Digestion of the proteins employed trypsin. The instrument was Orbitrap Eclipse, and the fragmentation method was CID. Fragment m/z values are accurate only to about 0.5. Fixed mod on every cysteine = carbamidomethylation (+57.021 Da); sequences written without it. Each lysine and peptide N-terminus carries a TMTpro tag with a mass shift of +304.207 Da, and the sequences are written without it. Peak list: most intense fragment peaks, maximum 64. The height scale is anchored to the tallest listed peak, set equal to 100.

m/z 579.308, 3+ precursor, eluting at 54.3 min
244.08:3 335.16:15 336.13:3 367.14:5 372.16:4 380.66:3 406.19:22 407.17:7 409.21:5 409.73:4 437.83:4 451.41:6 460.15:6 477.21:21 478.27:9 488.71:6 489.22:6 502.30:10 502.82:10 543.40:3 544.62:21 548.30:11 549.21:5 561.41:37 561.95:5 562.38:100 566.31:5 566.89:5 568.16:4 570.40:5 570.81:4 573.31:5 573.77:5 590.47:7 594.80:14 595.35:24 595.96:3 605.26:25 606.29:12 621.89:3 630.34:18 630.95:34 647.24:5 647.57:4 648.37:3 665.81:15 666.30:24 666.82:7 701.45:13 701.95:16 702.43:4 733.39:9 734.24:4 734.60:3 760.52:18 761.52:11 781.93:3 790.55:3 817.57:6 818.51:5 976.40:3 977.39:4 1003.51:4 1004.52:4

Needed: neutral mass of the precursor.
Multiplying (m/z − 1.00728) by 3 gives a neutral mass of 1734.902 Da.

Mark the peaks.
335.16  y2
367.14  y7++
406.19  y3
407.17  y3 13C
437.83  b7++
477.21  y4
478.27  y4 13C
488.71  y10++
502.30  b8++
548.30  y5
549.21  y5 13C
562.38  a3
566.31  b9++
573.77  y12++
590.47  b3
594.80  b10++
605.26  y6
606.29  y6 13C
630.34  y13++ or b11++
666.30  b12++
701.45  b13++
733.39  y7
734.24  y7 13C
760.52  b5
761.52  b5 13C
817.57  b6
976.40  y10
1003.51  b8

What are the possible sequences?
{"ATIGIGGEQGAAACR": "firm"}

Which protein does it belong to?
Transcriptional regulator, TetR family (KY5_7727c, A0A291QMU0), residues 115 to 129.

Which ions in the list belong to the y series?
y2, y3, y4, y5, y6, y7, y10 and y12.

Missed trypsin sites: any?
None.